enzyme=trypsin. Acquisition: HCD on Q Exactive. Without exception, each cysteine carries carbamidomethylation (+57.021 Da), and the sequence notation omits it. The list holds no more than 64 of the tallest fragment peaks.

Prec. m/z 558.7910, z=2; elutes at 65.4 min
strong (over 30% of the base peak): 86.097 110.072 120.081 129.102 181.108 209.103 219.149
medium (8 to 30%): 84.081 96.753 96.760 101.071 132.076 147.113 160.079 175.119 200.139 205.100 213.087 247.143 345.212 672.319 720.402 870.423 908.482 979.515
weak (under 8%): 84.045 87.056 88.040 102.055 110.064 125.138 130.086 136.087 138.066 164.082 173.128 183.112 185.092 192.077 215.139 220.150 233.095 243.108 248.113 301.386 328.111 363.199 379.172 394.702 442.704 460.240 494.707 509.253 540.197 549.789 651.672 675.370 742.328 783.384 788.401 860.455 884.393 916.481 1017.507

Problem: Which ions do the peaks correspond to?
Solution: y1+ +R (175.12) | y3+ +TS (363.20) | y6+ +PFI (720.40) | y8+ +ST (908.48) | y9+ +A (979.52) | b2+ +HA (209.10) | b4-H2O+ (379.17) | a2+ (181.11) | precursor-H2O++ (549.79) | int. IT (215.14) | immonium L/I (86.10) | immonium H (110.07) | immonium F (120.08)

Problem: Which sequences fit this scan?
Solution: HASTPFITSR (confidence 95%)

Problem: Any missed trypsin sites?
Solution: No, none.